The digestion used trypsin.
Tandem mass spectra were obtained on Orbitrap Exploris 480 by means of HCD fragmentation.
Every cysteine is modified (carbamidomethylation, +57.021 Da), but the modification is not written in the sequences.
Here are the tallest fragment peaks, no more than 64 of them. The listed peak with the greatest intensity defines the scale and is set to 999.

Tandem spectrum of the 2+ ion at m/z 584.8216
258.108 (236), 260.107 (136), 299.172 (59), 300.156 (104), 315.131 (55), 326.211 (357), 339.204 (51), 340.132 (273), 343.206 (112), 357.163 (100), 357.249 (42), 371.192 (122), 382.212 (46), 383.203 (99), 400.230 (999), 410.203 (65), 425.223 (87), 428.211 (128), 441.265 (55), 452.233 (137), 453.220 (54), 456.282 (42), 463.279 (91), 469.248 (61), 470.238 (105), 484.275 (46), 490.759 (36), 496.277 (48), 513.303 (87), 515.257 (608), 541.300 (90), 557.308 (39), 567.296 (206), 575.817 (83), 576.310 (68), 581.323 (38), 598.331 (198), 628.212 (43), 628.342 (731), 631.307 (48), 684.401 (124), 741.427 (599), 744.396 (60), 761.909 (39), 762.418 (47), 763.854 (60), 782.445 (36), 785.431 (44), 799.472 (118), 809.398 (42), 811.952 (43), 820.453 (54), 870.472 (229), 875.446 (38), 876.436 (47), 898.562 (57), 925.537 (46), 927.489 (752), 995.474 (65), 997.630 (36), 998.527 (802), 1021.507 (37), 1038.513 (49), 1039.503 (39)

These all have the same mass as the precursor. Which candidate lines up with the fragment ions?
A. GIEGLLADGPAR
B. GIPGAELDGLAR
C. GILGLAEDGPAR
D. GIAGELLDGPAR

D
Totals of matched b and y ions: 5 for A, 1 for B, 4 for C and 11 for D.

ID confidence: near certain, 99%
Assigned peaks: 258.108 (internal AGE), 299.172 (b4), 300.156 (internal GEL), 343.206 (y3), 371.192 (internal IAGE), 383.203 (y4-NH3), 400.230 (y4), 410.203 (b5-H2O), 428.211 (b5), 490.759 (y10-H2O^2), 513.303 (a6), 515.257 (y5), 541.300 (b6), 575.817 (parent-H2O^2), 576.310 (parent-NH3^2), 628.342 (y6), 741.427 (y7), 870.472 (y8), 927.489 (y9), 998.527 (y10)